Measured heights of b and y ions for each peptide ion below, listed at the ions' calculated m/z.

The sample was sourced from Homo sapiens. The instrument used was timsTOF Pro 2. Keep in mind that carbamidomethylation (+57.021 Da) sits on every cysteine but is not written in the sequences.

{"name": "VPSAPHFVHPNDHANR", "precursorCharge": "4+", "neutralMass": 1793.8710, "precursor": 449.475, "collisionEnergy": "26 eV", "peaks": [
  {"mz": 289.162, "y": 38, "ann": "y2"},
  {"mz": 355.198, "y": 10, "ann": "b4"},
  {"mz": 360.199, "y": 54, "ann": "y3"},
  {"mz": 363.668, "y": 26, "ann": "y6^2"},
  {"mz": 412.194, "y": 65, "ann": "y7^2"},
  {"mz": 480.723, "y": 100, "ann": "y8^2"},
  {"mz": 497.258, "y": 93, "ann": "y4"},
  {"mz": 530.258, "y": 45, "ann": "y9^2"},
  {"mz": 603.792, "y": 45, "ann": "y10^2"},
  {"mz": 612.285, "y": 39, "ann": "y5"},
  {"mz": 672.321, "y": 42, "ann": "y11^2"},
  {"mz": 720.848, "y": 41, "ann": "y12^2"},
  {"mz": 726.328, "y": 78, "ann": "y6"},
  {"mz": 736.378, "y": 19, "ann": "b7"},
  {"mz": 756.366, "y": 55, "ann": "y13^2"},
  {"mz": 799.882, "y": 32, "ann": "y14^2"},
  {"mz": 823.381, "y": 98, "ann": "y7"},
  {"mz": 960.439, "y": 45, "ann": "y8"},
  {"mz": 1059.508, "y": 8, "ann": "y9"},
  {"mz": 1206.576, "y": 18, "ann": "y10"}
]}

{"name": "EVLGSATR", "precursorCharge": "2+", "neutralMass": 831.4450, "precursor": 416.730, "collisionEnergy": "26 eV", "peaks": [
  {"mz": 229.118, "y": 18, "ann": "b2"},
  {"mz": 342.202, "y": 7, "ann": "b3"},
  {"mz": 347.204, "y": 10, "ann": "y3"},
  {"mz": 434.236, "y": 15, "ann": "y4"},
  {"mz": 491.257, "y": 100, "ann": "y5"},
  {"mz": 604.341, "y": 81, "ann": "y6"},
  {"mz": 703.410, "y": 4, "ann": "y7"}
]}

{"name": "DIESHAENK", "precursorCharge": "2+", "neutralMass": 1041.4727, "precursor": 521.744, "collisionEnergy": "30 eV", "peaks": [
  {"mz": 229.118, "y": 31, "ann": "b2"},
  {"mz": 358.161, "y": 12, "ann": "b3"},
  {"mz": 461.235, "y": 100, "ann": "y4"},
  {"mz": 582.252, "y": 11, "ann": "b5"},
  {"mz": 598.294, "y": 12, "ann": "y5"},
  {"mz": 653.289, "y": 43, "ann": "b6"},
  {"mz": 685.326, "y": 67, "ann": "y6"},
  {"mz": 782.332, "y": 12, "ann": "b7"},
  {"mz": 814.369, "y": 46, "ann": "y7"},
  {"mz": 896.374, "y": 49, "ann": "b8"}
]}

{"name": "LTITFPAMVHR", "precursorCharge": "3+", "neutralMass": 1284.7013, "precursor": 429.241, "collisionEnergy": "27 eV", "peaks": [
  {"mz": 271.647, "y": 57, "ann": "y4^2"},
  {"mz": 312.178, "y": 36, "ann": "y2"},
  {"mz": 328.223, "y": 24, "ann": "b3"},
  {"mz": 355.692, "y": 96, "ann": "y6^2"},
  {"mz": 411.246, "y": 56, "ann": "y3"},
  {"mz": 429.226, "y": 69, "ann": "y7^2"},
  {"mz": 542.287, "y": 100, "ann": "y4"},
  {"mz": 613.324, "y": 60, "ann": "y5"},
  {"mz": 710.377, "y": 60, "ann": "y6"},
  {"mz": 857.445, "y": 35, "ann": "y7"},
  {"mz": 958.493, "y": 53, "ann": "y8"}
]}

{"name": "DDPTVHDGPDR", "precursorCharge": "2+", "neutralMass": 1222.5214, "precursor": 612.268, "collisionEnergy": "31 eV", "peaks": [
  {"mz": 328.114, "y": 34, "ann": "b3"},
  {"mz": 387.199, "y": 62, "ann": "y3"},
  {"mz": 429.162, "y": 47, "ann": "b4"},
  {"mz": 444.220, "y": 72, "ann": "y4"},
  {"mz": 528.230, "y": 27, "ann": "b5"},
  {"mz": 559.247, "y": 67, "ann": "y5"},
  {"mz": 665.289, "y": 26, "ann": "b6"},
  {"mz": 696.306, "y": 100, "ann": "y6"},
  {"mz": 780.316, "y": 57, "ann": "b7"},
  {"mz": 795.374, "y": 32, "ann": "y7"},
  {"mz": 837.337, "y": 11, "ann": "b8"},
  {"mz": 896.422, "y": 24, "ann": "y8"},
  {"mz": 993.475, "y": 26, "ann": "y9"},
  {"mz": 1049.417, "y": 32, "ann": "b10"}
]}

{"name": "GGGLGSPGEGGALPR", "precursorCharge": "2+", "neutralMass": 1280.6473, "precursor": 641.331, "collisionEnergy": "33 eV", "peaks": [
  {"mz": 272.172, "y": 60, "ann": "y2"},
  {"mz": 285.156, "y": 66, "ann": "b4"},
  {"mz": 342.177, "y": 50, "ann": "b5"},
  {"mz": 429.209, "y": 85, "ann": "b6"},
  {"mz": 456.293, "y": 59, "ann": "y4"},
  {"mz": 513.314, "y": 11, "ann": "y5"},
  {"mz": 526.262, "y": 42, "ann": "b7"},
  {"mz": 570.336, "y": 24, "ann": "y6"},
  {"mz": 699.378, "y": 61, "ann": "y7"},
  {"mz": 756.400, "y": 32, "ann": "y8"},
  {"mz": 853.453, "y": 100, "ann": "y9"},
  {"mz": 940.485, "y": 60, "ann": "y10"},
  {"mz": 997.506, "y": 62, "ann": "y11"}
]}

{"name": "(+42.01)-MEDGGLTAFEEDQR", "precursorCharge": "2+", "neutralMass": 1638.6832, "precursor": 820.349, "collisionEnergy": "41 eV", "peaks": [
  {"mz": 303.101, "y": 34, "ann": "b2"},
  {"mz": 303.178, "y": 57, "ann": "y2"},
  {"mz": 418.204, "y": 28, "ann": "y3"},
  {"mz": 475.149, "y": 67, "ann": "b4"},
  {"mz": 532.171, "y": 62, "ann": "b5"},
  {"mz": 676.290, "y": 100, "ann": "y5"},
  {"mz": 746.303, "y": 53, "ann": "b7"},
  {"mz": 823.358, "y": 39, "ann": "y6"},
  {"mz": 894.395, "y": 43, "ann": "y7"},
  {"mz": 995.443, "y": 54, "ann": "y8"},
  {"mz": 1108.527, "y": 28, "ann": "y9"}
]}

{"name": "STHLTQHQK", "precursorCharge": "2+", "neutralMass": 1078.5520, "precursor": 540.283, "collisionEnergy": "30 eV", "peaks": [
  {"mz": 275.171, "y": 17, "ann": "y2"},
  {"mz": 326.146, "y": 34, "ann": "b3"},
  {"mz": 412.230, "y": 26, "ann": "y3"},
  {"mz": 439.230, "y": 19, "ann": "b4"},
  {"mz": 540.278, "y": 43, "ann": "b5"},
  {"mz": 540.289, "y": 100, "ann": "y4"},
  {"mz": 641.337, "y": 58, "ann": "y5"},
  {"mz": 668.336, "y": 25, "ann": "b6"},
  {"mz": 754.421, "y": 63, "ann": "y6"},
  {"mz": 805.395, "y": 20, "ann": "b7"},
  {"mz": 891.480, "y": 26, "ann": "y7"}
]}

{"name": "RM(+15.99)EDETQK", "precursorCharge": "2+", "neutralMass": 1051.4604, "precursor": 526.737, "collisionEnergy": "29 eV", "peaks": [
  {"mz": 376.219, "y": 46, "ann": "y3"},
  {"mz": 433.186, "y": 92, "ann": "b3"},
  {"mz": 505.262, "y": 44, "ann": "y4"},
  {"mz": 548.213, "y": 48, "ann": "b4"},
  {"mz": 677.256, "y": 83, "ann": "b5"},
  {"mz": 749.331, "y": 85, "ann": "y6"},
  {"mz": 778.304, "y": 100, "ann": "b6"},
  {"mz": 906.362, "y": 85, "ann": "b7"}
]}

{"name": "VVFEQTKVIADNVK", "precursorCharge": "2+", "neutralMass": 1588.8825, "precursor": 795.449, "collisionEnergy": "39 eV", "peaks": [
  {"mz": 246.181, "y": 62, "ann": "y2"},
  {"mz": 346.213, "y": 85, "ann": "b3"},
  {"mz": 360.224, "y": 41, "ann": "y3"},
  {"mz": 475.251, "y": 95, "ann": "y4"},
  {"mz": 475.255, "y": 66, "ann": "b4"},
  {"mz": 546.288, "y": 100, "ann": "y5"},
  {"mz": 603.314, "y": 74, "ann": "b5"},
  {"mz": 659.372, "y": 74, "ann": "y6"},
  {"mz": 704.361, "y": 16, "ann": "b6"},
  {"mz": 758.441, "y": 39, "ann": "y7"},
  {"mz": 886.536, "y": 18, "ann": "y8"},
  {"mz": 931.525, "y": 93, "ann": "b8"},
  {"mz": 987.583, "y": 20, "ann": "y9"},
  {"mz": 1115.642, "y": 20, "ann": "y10"},
  {"mz": 1244.684, "y": 21, "ann": "y11"},
  {"mz": 1344.716, "y": 38, "ann": "b12"}
]}

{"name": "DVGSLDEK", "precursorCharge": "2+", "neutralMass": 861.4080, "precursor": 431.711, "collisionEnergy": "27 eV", "peaks": [
  {"mz": 272.124, "y": 36, "ann": "b3"},
  {"mz": 276.155, "y": 59, "ann": "y2"},
  {"mz": 391.182, "y": 100, "ann": "y3"},
  {"mz": 504.266, "y": 28, "ann": "y4"},
  {"mz": 587.267, "y": 79, "ann": "b6"},
  {"mz": 648.320, "y": 67, "ann": "y6"}
]}

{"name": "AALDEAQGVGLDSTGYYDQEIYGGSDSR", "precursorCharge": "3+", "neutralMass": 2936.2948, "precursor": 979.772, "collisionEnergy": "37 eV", "peaks": [
  {"mz": 371.162, "y": 27, "ann": "y7^2"},
  {"mz": 371.193, "y": 13, "ann": "b4"},
  {"mz": 377.178, "y": 23, "ann": "y3"},
  {"mz": 464.210, "y": 5, "ann": "y4"},
  {"mz": 492.225, "y": 29, "ann": "y9^2"},
  {"mz": 500.235, "y": 24, "ann": "b5"},
  {"mz": 521.231, "y": 22, "ann": "y5"},
  {"mz": 556.254, "y": 35, "ann": "y10^2"},
  {"mz": 571.272, "y": 20, "ann": "b6"},
  {"mz": 578.253, "y": 60, "ann": "y6"},
  {"mz": 613.768, "y": 33, "ann": "y11^2"},
  {"mz": 695.299, "y": 37, "ann": "y12^2"},
  {"mz": 699.331, "y": 30, "ann": "b7"},
  {"mz": 741.316, "y": 100, "ann": "y7"},
  {"mz": 756.352, "y": 22, "ann": "b8"},
  {"mz": 805.342, "y": 22, "ann": "y14^2"},
  {"mz": 854.400, "y": 47, "ann": "y8"},
  {"mz": 855.421, "y": 22, "ann": "b9"},
  {"mz": 855.866, "y": 16, "ann": "y15^2"},
  {"mz": 899.382, "y": 22, "ann": "y16^2"},
  {"mz": 912.442, "y": 7, "ann": "b10"},
  {"mz": 956.895, "y": 21, "ann": "y17^2"},
  {"mz": 983.443, "y": 13, "ann": "y9"},
  {"mz": 1013.437, "y": 27, "ann": "y18^2"},
  {"mz": 1025.526, "y": 33, "ann": "b11"},
  {"mz": 1041.948, "y": 20, "ann": "y19^2"},
  {"mz": 1111.501, "y": 11, "ann": "y10"},
  {"mz": 1119.993, "y": 5, "ann": "y21^2"},
  {"mz": 1226.528, "y": 21, "ann": "y11"},
  {"mz": 1389.592, "y": 8, "ann": "y12"}
]}

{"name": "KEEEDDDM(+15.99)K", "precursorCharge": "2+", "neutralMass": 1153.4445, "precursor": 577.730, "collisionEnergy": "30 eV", "peaks": [
  {"mz": 294.148, "y": 49, "ann": "y2"},
  {"mz": 409.175, "y": 28, "ann": "y3"},
  {"mz": 516.230, "y": 21, "ann": "b4"},
  {"mz": 524.202, "y": 26, "ann": "y4"},
  {"mz": 631.257, "y": 57, "ann": "b5"},
  {"mz": 639.229, "y": 47, "ann": "y5"},
  {"mz": 746.284, "y": 47, "ann": "b6"},
  {"mz": 768.272, "y": 57, "ann": "y6"},
  {"mz": 861.311, "y": 96, "ann": "b7"},
  {"mz": 897.314, "y": 23, "ann": "y7"},
  {"mz": 1026.357, "y": 100, "ann": "y8"}
]}